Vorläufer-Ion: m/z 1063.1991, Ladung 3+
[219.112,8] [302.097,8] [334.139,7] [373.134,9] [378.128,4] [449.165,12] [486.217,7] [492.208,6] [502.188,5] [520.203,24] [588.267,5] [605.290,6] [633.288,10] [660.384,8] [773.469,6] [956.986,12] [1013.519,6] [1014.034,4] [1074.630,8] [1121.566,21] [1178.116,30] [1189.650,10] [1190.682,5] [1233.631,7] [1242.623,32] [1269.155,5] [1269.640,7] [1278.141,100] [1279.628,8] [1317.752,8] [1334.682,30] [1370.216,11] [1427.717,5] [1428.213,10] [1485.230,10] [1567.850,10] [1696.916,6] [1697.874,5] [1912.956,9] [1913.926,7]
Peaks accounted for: 219.112 -> b2, 302.097 -> int(DDA), 334.139 -> b3, 378.128 -> int(FDD), 449.165 -> b4, 492.208 -> a5, 502.188 -> b5-18, 520.203 -> b5, 605.290 -> a6, 633.288 -> b6, 660.384 -> y5, 773.469 -> y6, 956.986 -> y16^2, 1013.519 -> y17^2, 1074.630 -> y9, 1121.566 -> y19^2, 1178.116 -> y20^2, 1189.650 -> y10, 1233.631 -> y21-18^2, 1242.623 -> y21^2, 1269.155 -> y22-18^2, 1269.640 -> y22-17^2, 1278.141 -> y22^2, 1317.752 -> y11, 1334.682 -> y23^2, 1370.216 -> y24^2, 1427.717 -> y25^2, 1428.213 -> y25^2 isotope, 1485.230 -> y26^2, 1567.850 -> y13, 1912.956 -> y16
Call: AFDDAIAELDTLSEESYKDSTLIMQLLR
Probability: 99%
Modified residues: none
Chemical formula: C139H223N33O50S
Monoisotopic mass: 3186.5642 Da
Mass error: +3.5 ppm
Share of listed intensity explained: 88%
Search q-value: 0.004
Residues the ladder does not order: A1-F2, D10-T11, S13-E15, S16-Y17, S20-L22, M24-R28

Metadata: The digesting enzyme was trypsin. Tandem mass spectra were obtained on Q Exactive HF by means of HCD fragmentation.